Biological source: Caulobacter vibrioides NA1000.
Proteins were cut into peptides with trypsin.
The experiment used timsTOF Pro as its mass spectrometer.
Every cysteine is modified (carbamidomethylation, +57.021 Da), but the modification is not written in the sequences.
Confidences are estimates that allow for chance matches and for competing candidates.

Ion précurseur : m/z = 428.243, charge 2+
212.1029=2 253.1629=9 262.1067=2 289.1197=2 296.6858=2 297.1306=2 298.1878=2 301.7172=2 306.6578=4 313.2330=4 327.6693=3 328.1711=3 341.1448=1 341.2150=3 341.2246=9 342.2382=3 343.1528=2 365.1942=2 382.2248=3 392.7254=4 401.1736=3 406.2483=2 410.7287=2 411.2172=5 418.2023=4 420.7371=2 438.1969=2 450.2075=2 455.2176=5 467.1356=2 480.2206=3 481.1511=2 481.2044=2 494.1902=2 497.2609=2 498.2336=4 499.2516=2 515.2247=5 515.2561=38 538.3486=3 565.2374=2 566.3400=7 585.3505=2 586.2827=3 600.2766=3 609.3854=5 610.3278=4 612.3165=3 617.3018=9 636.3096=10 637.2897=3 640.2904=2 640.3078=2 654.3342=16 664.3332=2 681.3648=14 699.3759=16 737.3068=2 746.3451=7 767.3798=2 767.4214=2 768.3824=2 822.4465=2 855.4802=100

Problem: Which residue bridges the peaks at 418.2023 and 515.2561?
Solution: Subtraction gives 97.0538, which matches the residue mass of proline (P) (97.0528).

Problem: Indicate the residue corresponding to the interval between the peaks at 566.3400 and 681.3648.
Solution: The step is 115.0248; aspartate (D) has residue mass 115.0269 and matches it.

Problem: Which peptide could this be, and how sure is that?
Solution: ALRPQDR
Probability correct: 95%

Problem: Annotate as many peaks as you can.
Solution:
m/z 855.4802: precursor
m/z 515.2561: y4
m/z 654.3342: y5-NH3
m/z 681.3648: b6
m/z 341.2246: b3
m/z 566.3400: b5
m/z 498.2336: y4-NH3
m/z 313.2330: a3
m/z 418.2023: y3
m/z 392.7254: y6 2+
m/z 401.1736: y3-NH3
m/z 327.6693: y5-NH3 2+
m/z 664.3332: b6-NH3
m/z 767.4214: y6-NH3
m/z 341.1448: internal PQD

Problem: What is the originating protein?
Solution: Pyruvate dehydrogenase E1 component (CCNA_01263, A0A0H3C7Q0), residues 67 to 73.

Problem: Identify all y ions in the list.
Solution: y3, y4 and y6.